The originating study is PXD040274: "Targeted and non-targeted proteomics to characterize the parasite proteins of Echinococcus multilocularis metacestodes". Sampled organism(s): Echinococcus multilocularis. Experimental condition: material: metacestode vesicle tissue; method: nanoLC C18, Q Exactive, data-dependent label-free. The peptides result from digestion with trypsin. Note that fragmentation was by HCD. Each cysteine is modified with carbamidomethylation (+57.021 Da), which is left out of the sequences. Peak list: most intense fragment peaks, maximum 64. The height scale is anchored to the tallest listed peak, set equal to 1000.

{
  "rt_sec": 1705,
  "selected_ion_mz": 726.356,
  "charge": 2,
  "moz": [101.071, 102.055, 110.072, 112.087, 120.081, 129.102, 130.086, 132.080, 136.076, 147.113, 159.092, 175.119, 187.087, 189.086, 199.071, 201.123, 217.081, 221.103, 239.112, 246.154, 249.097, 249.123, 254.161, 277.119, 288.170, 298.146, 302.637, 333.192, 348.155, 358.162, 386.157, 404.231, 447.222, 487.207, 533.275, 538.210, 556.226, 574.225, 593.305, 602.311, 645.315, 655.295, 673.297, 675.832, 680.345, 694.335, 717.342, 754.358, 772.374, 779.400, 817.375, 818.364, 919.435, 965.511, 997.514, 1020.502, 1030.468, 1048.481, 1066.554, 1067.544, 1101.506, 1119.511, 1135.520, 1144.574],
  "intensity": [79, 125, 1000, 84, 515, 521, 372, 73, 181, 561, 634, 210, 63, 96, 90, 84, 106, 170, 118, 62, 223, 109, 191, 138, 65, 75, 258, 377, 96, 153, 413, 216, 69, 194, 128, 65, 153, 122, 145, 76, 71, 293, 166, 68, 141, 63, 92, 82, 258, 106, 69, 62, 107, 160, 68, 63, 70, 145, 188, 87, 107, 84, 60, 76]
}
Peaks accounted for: immonium Q at 101.071; immonium E at 102.055; immonium H at 110.072; immonium F at 120.081; y1-18 at 129.102; y1-17 at 130.086; y1 at 147.113; immonium W at 159.092; TS internal at 189.086; a2 at 221.103; HT internal at 239.112; b2 at 249.097; FE-28 internal at 249.123; FE internal at 277.119; y2 at 333.192; FEA internal at 348.155; a3 at 358.162; b3 at 386.157; y3 at 404.231; VFEA internal at 447.222; b4 at 487.207; y4 at 533.275; b5-18 at 556.226; y10-18^2+ at 593.305; y10^2+ at 602.311; b6-18 at 655.295; b6 at 673.297; y5 at 680.345; p-18^2+ at 717.342; b7-18 at 754.358; b7 at 772.374; y6 at 779.400; b8 at 919.435; y8 at 965.511; b9-18 at 1030.468; b9 at 1048.481; y9 at 1066.554; b10-18 at 1101.506; b10 at 1119.511
Candidate peptides: {"[Gln->pyro-Glu]-QHHTSVVFEAWK": "very strong, 99%"}
Modifications: cyclisation to pyroglutamate on the N-terminus
Elemental formula: C68H94N18O18
Cleavages seen: 9 of 11
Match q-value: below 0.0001
Species: Echinococcus multilocularis
Measured neutral mass: 1450.697 Da